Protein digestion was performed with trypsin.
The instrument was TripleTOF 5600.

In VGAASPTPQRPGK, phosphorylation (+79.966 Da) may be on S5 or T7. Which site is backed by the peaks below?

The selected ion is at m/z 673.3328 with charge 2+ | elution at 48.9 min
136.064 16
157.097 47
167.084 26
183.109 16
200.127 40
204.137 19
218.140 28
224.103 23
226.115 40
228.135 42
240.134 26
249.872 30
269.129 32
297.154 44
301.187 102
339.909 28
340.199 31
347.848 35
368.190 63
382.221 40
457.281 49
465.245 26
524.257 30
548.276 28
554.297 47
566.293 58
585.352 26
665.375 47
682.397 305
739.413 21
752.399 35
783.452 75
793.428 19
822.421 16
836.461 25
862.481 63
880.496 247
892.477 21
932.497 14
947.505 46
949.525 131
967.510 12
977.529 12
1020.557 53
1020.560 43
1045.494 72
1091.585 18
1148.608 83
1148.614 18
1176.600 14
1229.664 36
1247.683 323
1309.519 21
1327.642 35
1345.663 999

The residue carrying it is S5: VGAAS[Phospho]PTPQRPGK. The evidence from y7 at 783.452 and y8 at 880.496 fits S5 and not T7.

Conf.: 0.99
Annotation: {"y2": 204.137, "y3": 301.187, "y4": 457.281, "y5": 585.352, "y6": 682.397, "y7": 783.452, "y8": 880.496, "y9++": 524.257, "b2": 157.097, "b3": 228.135, "b10": 1045.494, "y6-NH3": 665.375, "y8-H2O": 862.481, "y9-H3PO4": 949.525, "y10-H3PO4": 1020.557, "y11-H3PO4": 1091.585, "y12-H3PO4": 1148.614, "b5-H3PO4": 368.190, "b6-H3PO4": 465.245, "b7-H3PO4": 566.293, "b10-H3PO4": 947.505, "precursor": 1345.663, "internal PQR": 382.221}